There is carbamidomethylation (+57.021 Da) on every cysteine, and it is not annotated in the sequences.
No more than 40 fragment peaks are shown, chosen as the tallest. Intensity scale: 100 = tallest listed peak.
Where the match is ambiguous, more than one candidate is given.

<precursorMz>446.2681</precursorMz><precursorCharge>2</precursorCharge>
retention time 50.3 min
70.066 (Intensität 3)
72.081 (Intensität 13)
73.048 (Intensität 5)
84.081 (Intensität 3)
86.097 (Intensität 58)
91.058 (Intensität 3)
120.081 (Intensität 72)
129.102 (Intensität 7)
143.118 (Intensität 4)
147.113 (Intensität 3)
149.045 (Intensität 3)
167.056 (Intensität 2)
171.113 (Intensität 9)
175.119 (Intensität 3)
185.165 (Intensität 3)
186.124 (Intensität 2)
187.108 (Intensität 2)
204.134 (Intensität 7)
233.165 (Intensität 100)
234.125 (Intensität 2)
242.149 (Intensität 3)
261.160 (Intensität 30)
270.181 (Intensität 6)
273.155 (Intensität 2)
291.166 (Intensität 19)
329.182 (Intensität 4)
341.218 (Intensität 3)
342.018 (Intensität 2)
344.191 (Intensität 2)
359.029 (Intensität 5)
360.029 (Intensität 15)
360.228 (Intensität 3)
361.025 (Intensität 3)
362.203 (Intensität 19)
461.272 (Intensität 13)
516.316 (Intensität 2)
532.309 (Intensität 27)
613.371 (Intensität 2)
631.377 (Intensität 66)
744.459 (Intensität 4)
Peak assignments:
V immonium 72.081
K-NH3 immonium 84.081
L/I immonium 86.097
F immonium 120.081
y1-H2O 129.102
internal VA-CO 143.118
y1 147.113
internal VA 171.113
y2-H2O 186.124
y2-NH3 187.108
y2 204.134
a2 233.165
internal AVA 242.149
b2 261.160
internal VAV 270.181
y3-H2O 273.155
y3 291.166
internal AVAS 329.182
internal VAVA 341.218
y4-H2O 344.191
b3 360.228
y4 362.203
y5 461.272
y6 532.309
y7-H2O 613.371
y7 631.377
y8 744.459
Likeliest peptide: FIVAVASGK - very strong
Chemical formula: C42H70N10O11; Error: -1.0 ppm; Share of listed intensity explained: 90%; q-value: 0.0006; Neutral mass: 890.522 Da; Order not shown by the fragments: none

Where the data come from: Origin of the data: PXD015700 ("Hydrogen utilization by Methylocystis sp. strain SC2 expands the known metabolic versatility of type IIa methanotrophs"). Material from Methylocystis hydrogenophila was analysed. Experimental condition: strain: SC2; material: cells. Peptides were generated by digestion with trypsin. Mass spectrometer: Q Exactive.